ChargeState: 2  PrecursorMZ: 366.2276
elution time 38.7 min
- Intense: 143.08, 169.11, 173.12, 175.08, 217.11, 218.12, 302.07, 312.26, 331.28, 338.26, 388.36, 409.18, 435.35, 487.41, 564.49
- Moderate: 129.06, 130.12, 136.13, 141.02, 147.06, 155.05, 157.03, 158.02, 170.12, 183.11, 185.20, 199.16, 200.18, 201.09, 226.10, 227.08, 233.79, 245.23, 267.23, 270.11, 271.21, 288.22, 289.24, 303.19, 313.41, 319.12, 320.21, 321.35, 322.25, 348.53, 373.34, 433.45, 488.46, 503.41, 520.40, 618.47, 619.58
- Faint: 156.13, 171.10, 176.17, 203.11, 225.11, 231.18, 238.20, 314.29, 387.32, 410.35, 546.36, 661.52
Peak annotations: [(147.06, "y1"), (331.28, "y3"), (388.36, "y4"), (487.41, "y5"), (618.47, "y6"), (245.23, "b2"), (200.18, "y2-H2O"), (217.11, "a2"), (619.58, "y6 isotope")]
Ranked matches:
* IMVGLAK 99%
Calculated monoisotopic mass: 730.4411 Da
Cleavages seen: 5 of 6
Protein match: Protein meaA (KEC54_01200, A0AAX3WFR7)
Protein positions: 648-654

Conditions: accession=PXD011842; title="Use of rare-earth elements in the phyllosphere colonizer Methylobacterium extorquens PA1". The biological source of the sample is Methylorubrum extorquens PA1. Sample conditions: strain: PA1; material: bacterial cells. Protease used: trypsin. Fragmentation by HCD; spectra measured on Orbitrap Fusion. Fragments were measured at unit resolution, so match them within 0.5 m/z.